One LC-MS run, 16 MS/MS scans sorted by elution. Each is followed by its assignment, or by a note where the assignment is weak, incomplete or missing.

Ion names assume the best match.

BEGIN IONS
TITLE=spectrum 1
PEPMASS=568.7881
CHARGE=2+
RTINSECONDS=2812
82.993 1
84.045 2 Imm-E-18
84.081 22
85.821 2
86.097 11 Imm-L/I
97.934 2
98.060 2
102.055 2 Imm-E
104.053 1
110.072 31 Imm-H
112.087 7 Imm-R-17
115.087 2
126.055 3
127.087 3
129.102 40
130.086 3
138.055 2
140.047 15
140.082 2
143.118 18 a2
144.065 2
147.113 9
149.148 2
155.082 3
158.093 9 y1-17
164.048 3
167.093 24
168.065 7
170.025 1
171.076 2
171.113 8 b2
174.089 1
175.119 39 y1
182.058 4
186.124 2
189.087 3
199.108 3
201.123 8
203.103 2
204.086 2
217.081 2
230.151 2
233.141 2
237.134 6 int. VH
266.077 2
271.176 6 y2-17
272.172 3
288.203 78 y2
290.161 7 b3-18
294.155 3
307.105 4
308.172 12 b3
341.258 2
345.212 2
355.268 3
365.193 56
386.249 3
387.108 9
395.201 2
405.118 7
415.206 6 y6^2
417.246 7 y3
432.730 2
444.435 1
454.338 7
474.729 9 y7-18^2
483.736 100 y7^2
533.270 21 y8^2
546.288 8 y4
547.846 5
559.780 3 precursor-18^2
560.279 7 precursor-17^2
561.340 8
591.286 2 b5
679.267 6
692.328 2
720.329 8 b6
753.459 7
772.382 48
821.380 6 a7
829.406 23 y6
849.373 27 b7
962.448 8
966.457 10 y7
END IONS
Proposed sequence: AVHPE[Carbamidomethyl]EELR
Posterior probability: 0.35
Competing matches: AVH[Carbamidomethyl]PEEELR, 0.30

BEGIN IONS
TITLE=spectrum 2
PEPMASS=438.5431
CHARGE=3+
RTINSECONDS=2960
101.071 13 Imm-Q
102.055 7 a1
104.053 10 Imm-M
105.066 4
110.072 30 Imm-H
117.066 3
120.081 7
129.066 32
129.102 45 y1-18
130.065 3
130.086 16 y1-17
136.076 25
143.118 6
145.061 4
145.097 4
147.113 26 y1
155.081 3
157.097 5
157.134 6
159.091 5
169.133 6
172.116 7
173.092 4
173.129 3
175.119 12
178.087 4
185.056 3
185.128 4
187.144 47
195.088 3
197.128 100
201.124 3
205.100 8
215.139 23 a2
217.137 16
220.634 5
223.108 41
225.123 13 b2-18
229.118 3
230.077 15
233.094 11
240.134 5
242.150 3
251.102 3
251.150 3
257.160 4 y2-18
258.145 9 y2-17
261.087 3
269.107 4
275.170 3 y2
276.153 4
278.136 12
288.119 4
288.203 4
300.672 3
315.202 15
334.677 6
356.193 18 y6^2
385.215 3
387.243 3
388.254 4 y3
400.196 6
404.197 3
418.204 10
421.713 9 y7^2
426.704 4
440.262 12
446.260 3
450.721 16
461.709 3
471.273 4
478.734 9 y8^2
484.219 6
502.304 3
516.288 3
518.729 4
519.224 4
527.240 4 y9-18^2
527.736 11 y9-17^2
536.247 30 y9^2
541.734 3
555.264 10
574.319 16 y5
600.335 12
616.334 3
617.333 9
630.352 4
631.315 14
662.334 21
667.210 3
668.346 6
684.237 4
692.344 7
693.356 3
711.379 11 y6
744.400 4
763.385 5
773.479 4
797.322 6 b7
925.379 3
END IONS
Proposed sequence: EIN[Deamidated]NMHGELQK
Posterior probability: 0.90
Competing matches: EINN[Deamidated]MHGELQK, 0.05
Error: -0.5 ppm
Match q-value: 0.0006

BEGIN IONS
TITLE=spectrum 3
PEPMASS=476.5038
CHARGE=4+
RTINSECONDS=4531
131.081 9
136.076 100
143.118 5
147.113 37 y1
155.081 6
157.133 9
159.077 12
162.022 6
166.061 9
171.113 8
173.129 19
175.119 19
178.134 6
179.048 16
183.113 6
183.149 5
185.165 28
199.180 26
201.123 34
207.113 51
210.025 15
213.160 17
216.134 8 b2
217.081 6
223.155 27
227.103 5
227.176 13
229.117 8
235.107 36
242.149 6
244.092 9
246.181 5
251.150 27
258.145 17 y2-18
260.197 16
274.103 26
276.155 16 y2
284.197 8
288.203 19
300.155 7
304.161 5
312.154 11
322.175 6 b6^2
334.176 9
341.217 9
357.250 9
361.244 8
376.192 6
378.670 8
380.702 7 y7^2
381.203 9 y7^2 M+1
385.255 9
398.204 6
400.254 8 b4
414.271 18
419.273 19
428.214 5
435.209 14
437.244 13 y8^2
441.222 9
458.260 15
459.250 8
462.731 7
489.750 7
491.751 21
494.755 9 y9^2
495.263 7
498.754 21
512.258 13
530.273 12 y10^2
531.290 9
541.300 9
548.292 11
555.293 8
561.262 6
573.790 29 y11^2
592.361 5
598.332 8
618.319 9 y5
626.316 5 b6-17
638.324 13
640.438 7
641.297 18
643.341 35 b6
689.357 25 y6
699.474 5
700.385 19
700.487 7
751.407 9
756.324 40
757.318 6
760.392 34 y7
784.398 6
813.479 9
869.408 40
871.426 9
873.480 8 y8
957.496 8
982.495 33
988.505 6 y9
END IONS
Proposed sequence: SKALQDLSADLAAARDEK selected as M+1
Posterior probability: 0.99
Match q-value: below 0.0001
Taxon: Nematostella vectensis

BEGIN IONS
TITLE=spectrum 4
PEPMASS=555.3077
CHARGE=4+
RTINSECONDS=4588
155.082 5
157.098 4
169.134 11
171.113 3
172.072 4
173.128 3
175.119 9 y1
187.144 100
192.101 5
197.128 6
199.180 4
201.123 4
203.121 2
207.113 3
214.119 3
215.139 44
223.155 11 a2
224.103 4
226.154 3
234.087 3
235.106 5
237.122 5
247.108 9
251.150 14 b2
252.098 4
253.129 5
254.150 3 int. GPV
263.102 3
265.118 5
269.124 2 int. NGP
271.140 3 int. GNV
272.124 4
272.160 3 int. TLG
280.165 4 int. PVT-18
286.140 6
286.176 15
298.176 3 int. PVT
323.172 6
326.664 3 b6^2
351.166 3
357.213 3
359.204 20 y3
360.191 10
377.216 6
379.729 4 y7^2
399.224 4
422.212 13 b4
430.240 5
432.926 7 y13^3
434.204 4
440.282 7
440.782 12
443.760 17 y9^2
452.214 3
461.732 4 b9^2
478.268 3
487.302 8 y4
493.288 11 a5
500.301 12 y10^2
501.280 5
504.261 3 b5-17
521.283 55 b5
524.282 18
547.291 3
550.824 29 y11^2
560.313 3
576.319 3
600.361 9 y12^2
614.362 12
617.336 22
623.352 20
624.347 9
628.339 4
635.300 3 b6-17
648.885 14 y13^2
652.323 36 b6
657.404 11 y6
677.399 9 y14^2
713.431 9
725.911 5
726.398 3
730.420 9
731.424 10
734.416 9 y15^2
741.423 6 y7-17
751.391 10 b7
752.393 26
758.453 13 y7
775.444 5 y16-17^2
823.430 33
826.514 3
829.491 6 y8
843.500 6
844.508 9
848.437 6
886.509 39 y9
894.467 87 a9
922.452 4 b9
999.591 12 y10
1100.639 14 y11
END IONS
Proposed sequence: HIGNVMVNGPVTLGATGLKPSR
Posterior probability: 0.75

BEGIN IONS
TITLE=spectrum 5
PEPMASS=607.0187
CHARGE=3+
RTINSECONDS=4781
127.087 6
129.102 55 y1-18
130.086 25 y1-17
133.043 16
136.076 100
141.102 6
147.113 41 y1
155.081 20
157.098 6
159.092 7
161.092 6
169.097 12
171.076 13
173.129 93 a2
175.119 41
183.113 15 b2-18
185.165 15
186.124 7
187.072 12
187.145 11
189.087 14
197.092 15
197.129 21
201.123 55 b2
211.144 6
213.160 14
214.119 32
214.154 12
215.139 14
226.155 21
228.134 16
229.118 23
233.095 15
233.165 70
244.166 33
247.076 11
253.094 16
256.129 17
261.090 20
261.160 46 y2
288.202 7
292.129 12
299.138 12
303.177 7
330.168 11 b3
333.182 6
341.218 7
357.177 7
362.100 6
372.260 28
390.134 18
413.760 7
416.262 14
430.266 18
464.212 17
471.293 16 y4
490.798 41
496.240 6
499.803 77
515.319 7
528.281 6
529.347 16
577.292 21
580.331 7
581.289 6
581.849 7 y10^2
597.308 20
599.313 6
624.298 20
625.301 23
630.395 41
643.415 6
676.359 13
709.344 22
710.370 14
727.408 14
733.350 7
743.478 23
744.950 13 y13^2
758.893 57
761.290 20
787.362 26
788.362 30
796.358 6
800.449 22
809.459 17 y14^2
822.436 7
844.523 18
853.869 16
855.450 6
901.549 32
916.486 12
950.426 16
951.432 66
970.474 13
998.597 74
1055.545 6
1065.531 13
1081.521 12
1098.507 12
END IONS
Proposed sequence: SLELNVIEAHKLPLNK selected as M+1
Posterior probability: 0.40

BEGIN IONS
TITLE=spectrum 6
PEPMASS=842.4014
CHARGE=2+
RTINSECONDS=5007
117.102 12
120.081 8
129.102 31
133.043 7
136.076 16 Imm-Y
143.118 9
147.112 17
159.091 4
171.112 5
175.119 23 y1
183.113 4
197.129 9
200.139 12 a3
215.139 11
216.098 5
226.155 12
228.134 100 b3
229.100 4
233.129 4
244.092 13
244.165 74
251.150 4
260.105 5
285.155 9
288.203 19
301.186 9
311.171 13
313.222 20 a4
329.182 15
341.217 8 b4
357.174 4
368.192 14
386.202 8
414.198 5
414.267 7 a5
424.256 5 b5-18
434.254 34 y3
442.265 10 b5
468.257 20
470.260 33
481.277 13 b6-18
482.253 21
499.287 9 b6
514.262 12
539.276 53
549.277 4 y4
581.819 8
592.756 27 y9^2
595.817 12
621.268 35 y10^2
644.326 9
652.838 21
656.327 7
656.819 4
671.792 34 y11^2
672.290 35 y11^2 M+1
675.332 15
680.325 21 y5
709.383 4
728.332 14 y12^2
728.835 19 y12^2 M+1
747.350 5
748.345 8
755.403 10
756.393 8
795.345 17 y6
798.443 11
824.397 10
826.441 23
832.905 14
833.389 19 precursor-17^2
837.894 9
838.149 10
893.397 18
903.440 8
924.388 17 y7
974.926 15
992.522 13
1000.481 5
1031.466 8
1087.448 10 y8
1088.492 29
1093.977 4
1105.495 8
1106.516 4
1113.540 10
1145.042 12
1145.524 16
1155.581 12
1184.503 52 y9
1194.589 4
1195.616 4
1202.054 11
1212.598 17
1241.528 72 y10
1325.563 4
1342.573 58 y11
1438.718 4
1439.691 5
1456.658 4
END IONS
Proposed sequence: GGLLTGPYEDMDKMR selected as M+1
Posterior probability: 0.99
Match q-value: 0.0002
Taxon: Nematostella vectensis

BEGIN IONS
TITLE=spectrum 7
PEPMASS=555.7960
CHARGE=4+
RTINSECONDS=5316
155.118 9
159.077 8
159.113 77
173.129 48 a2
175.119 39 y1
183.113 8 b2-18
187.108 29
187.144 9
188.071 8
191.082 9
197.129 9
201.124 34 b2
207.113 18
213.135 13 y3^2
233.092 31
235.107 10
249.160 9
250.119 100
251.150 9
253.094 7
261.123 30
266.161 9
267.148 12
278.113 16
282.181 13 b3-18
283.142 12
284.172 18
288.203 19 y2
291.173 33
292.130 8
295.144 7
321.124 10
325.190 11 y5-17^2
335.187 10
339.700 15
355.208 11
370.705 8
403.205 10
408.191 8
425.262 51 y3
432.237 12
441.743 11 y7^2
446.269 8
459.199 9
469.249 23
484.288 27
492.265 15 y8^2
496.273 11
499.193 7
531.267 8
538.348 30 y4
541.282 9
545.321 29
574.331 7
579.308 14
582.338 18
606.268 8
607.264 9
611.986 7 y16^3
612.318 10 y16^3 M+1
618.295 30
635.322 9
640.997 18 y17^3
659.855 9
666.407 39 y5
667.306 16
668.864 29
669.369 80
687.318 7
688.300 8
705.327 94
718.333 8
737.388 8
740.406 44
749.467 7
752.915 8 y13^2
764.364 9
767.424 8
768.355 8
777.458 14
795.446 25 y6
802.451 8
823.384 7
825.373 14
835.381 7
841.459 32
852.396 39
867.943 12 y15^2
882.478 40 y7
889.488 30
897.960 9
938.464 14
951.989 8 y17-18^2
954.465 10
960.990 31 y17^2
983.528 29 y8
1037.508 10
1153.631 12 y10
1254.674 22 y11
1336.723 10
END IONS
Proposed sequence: LSVSVDDHLTGLTSEQIHLR
Posterior probability: 0.99
Error: +0.1 ppm
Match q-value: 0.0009
Taxon: Nematostella vectensis

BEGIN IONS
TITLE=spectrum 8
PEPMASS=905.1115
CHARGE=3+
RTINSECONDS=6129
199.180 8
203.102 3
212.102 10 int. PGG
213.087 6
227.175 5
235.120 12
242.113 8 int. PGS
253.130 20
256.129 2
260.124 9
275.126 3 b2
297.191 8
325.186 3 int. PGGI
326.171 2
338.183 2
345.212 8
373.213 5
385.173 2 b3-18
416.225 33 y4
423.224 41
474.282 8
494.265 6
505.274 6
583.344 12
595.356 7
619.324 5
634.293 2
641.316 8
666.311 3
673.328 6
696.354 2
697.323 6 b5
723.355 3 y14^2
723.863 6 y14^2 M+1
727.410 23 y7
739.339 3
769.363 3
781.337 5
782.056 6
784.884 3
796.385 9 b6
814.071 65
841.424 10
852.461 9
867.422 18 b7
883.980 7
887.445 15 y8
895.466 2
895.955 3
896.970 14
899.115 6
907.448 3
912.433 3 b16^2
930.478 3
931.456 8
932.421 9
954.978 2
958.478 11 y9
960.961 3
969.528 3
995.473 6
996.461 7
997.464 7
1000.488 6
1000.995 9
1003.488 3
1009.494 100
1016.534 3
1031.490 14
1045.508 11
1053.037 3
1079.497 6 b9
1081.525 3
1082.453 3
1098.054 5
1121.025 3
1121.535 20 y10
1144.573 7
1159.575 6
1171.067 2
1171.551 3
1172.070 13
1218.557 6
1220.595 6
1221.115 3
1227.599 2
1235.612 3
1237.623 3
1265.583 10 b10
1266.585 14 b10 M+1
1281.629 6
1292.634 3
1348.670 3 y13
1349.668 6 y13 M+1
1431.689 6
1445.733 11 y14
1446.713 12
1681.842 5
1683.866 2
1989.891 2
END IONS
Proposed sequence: HHQFFVAPDWPGGIYAC[Carbamidomethyl]PTIPGSR selected as M+3
Posterior probability: 0.99
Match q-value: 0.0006
Taxon: Nematostella vectensis

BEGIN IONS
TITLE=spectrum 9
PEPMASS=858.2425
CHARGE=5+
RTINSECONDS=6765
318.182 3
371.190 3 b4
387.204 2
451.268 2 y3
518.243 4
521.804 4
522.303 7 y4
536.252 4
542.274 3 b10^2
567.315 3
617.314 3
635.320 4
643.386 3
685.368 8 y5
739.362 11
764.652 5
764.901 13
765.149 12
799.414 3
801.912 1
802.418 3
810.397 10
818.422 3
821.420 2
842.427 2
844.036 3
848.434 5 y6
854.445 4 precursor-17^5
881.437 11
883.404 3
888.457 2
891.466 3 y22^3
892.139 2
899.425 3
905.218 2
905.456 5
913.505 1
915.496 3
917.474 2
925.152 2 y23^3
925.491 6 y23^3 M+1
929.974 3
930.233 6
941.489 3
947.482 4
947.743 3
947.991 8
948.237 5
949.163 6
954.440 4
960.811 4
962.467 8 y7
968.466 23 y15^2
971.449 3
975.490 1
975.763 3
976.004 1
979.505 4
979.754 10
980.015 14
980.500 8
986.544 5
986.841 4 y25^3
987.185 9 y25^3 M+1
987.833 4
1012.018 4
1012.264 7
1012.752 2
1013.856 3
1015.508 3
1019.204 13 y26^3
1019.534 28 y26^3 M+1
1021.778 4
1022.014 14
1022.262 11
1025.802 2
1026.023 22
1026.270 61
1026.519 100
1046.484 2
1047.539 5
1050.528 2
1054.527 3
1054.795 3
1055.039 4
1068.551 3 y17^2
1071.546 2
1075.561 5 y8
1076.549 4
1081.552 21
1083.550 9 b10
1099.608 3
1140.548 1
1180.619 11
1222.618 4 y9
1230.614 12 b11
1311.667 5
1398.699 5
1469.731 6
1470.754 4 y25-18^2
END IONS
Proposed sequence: ALGEQAVREEFPNATILRPGTVFGHEDKFLNYYAYLR selected as M+2
Posterior probability: 0.80
Competing matches: ALGEQAVREEFPN[Deamidated]ATILRPGTVFGHEDKFLNYYAYLR selected as M+1, 0.10
Taxon: Nematostella vectensis

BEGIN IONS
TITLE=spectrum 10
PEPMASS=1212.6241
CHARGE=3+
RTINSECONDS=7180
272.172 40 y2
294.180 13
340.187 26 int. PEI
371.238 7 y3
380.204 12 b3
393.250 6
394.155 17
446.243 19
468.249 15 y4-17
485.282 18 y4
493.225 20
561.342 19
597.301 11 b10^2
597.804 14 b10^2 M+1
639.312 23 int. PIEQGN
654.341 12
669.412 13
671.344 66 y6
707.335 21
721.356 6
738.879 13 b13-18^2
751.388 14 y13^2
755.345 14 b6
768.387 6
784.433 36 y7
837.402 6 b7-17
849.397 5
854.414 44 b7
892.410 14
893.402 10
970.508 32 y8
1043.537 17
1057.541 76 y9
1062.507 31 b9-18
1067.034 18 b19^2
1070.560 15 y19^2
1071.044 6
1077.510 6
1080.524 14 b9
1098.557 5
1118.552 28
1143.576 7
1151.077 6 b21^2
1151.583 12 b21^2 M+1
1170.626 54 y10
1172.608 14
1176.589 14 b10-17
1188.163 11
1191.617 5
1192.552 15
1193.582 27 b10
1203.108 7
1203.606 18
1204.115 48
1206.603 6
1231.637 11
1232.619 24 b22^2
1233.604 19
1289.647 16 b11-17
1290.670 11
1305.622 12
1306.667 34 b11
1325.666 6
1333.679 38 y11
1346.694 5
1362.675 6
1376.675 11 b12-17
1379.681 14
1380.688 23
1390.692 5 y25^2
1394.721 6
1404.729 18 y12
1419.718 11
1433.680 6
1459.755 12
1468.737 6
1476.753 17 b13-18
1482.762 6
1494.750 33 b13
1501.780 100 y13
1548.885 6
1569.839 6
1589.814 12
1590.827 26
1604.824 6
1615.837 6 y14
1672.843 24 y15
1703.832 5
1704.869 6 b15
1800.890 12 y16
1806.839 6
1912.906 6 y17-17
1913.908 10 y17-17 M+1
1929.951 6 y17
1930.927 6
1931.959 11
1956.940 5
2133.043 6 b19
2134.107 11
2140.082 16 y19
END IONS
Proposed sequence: KNHPYDVPEIISTPIEQGNPAYLSWIGENVPR selected as M+2
Posterior probability: 0.99
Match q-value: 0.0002
Taxon: Nematostella vectensis

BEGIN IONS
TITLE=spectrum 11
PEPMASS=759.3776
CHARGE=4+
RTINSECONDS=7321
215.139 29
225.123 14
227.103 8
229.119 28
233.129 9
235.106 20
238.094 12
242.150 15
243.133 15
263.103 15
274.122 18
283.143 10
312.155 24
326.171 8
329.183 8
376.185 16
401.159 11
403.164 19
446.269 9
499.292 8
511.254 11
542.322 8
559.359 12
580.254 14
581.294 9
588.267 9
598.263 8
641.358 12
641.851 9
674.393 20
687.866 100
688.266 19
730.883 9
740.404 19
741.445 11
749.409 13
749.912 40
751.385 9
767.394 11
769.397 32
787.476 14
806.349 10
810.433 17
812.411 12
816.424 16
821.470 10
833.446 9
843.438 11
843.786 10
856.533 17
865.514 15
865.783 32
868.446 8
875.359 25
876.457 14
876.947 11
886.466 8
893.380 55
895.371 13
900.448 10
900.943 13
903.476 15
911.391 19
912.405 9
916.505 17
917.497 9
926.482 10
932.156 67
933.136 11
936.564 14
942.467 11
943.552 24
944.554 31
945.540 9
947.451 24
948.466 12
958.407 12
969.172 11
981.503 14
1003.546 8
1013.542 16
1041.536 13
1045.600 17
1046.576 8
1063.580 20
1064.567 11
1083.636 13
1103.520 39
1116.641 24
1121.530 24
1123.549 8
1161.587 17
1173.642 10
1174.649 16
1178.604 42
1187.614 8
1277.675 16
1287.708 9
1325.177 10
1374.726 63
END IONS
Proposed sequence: unassigned

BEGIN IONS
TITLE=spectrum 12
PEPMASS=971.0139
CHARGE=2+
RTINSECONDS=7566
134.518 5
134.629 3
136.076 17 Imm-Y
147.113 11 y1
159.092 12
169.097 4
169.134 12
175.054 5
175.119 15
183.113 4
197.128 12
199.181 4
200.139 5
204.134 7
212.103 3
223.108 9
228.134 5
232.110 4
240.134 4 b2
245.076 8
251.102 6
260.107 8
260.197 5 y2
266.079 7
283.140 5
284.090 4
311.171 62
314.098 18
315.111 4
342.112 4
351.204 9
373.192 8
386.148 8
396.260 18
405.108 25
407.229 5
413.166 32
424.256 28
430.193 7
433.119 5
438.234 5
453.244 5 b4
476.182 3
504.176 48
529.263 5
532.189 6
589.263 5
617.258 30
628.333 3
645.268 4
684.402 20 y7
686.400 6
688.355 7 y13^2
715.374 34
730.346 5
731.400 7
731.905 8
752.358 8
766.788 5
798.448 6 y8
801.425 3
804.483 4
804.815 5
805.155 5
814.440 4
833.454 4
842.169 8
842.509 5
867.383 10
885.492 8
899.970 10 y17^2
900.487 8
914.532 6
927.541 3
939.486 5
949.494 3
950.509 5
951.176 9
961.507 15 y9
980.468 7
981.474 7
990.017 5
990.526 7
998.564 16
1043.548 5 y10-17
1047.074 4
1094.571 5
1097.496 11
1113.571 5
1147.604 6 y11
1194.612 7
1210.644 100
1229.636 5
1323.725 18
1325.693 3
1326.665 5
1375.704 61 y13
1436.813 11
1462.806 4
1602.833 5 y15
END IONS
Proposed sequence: [Carbamyl]-VPVNLPMSVYNPQGAAIK
Posterior probability: 0.85
Error: -2.9 ppm
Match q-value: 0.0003
Taxon: Nematostella vectensis

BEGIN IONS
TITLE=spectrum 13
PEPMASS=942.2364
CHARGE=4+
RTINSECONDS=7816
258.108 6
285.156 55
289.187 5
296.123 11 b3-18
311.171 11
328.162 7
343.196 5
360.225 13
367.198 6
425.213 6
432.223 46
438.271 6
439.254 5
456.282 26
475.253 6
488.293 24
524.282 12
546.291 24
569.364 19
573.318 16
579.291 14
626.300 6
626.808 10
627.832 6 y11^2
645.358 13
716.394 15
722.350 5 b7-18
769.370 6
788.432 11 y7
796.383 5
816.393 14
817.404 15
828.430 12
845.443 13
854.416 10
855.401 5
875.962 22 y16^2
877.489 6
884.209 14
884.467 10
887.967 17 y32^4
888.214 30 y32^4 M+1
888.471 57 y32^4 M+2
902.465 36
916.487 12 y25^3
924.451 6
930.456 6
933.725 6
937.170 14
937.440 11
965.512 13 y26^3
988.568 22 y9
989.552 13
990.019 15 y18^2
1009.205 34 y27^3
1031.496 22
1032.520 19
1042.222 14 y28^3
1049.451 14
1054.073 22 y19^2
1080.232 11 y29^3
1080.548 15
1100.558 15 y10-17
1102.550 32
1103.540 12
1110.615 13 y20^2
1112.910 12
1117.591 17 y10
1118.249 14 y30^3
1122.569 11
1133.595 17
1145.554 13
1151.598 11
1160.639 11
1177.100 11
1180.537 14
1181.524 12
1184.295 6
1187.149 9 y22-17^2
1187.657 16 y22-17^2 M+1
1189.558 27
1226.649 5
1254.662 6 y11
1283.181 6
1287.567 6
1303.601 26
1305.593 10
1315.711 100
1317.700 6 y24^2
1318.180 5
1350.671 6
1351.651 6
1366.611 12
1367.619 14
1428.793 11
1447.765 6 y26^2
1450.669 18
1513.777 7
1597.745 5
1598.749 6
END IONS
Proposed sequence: ESPVNNVMFLDEAVIKVEPALSQHESLNFPVGVR selected as M+1
Posterior probability: 0.75

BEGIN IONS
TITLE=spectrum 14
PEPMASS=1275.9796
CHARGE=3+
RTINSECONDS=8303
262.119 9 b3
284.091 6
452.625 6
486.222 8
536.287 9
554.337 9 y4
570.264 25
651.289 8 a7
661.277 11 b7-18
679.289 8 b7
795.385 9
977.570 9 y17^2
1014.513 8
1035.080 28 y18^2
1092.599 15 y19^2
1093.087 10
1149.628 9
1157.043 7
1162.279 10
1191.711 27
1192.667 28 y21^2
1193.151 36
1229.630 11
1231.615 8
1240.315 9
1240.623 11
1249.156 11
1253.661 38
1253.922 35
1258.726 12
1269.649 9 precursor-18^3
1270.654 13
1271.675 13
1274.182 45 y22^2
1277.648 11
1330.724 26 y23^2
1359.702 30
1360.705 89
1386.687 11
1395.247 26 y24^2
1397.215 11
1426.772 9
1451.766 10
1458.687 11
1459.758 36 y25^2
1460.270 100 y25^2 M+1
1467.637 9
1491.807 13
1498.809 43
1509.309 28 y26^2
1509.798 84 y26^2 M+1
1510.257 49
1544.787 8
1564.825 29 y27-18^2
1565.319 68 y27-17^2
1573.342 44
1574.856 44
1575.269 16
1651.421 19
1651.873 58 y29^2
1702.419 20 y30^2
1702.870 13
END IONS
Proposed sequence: GFGC[Carbamidomethyl]TGVQ[Deamidated]VEEIYSLDDASLENLRPVHGIIFLFK selected as M+1
Posterior probability: 0.60
Competing matches: GFGC[Carbamidomethyl]TGVQVEEIYSLDDASLENLRPVHGIIFLFK selected as M+2, 0.30
Taxon: Nematostella vectensis

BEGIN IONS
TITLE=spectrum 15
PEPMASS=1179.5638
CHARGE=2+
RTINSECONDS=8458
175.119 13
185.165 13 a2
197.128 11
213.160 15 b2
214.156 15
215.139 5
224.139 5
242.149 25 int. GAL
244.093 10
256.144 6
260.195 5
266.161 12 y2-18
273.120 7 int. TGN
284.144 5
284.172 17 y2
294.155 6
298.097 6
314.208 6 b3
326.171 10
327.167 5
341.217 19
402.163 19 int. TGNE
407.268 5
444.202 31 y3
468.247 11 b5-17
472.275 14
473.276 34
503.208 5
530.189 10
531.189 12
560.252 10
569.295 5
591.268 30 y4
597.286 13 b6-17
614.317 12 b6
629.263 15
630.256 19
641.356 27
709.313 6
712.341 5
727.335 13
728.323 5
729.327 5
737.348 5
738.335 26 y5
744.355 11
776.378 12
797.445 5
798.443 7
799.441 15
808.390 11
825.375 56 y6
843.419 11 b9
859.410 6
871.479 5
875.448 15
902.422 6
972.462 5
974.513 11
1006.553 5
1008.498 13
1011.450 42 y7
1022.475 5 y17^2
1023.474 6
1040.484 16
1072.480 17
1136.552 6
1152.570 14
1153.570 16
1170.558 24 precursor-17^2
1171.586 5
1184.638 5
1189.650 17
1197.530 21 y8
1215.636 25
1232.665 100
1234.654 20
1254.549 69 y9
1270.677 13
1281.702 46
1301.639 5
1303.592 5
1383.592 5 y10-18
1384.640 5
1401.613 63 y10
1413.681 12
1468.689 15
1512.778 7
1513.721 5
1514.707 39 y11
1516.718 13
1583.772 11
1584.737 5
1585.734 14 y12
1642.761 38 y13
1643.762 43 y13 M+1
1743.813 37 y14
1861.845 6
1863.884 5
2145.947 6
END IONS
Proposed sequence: VLTGNETGALFGWWSFFC[Carbamidomethyl]HK selected as M+1
Posterior probability: 0.99
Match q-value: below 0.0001
Taxon: Nematostella vectensis

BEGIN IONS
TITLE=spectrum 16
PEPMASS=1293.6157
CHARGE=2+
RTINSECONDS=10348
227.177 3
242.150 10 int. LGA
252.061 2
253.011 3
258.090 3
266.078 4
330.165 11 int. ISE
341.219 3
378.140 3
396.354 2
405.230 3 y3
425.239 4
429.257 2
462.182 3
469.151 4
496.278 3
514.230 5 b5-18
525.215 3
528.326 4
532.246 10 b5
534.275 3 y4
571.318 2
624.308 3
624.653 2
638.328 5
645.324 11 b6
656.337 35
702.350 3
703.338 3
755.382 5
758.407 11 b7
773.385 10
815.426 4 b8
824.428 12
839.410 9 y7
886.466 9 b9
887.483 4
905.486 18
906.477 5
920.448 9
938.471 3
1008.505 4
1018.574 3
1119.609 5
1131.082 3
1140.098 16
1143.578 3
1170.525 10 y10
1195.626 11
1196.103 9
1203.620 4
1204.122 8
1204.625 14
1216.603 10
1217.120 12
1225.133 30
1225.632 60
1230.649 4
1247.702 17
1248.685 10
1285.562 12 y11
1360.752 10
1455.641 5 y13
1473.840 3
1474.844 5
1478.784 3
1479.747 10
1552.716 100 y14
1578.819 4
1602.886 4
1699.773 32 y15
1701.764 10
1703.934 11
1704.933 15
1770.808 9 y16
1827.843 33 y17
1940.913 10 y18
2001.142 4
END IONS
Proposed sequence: AMISELLGAFPGIDEAMSFAEVMR selected as M+1
Posterior probability: 0.90
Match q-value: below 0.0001
Taxon: Nematostella vectensis

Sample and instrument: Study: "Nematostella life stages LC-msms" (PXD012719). Sample species: Nematostella vectensis. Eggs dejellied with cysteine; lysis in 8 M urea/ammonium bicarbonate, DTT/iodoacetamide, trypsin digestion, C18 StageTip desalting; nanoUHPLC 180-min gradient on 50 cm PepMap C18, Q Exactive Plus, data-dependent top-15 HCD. Enzymatic digestion was performed using trypsin. The peptide ions were fragmented by HCD.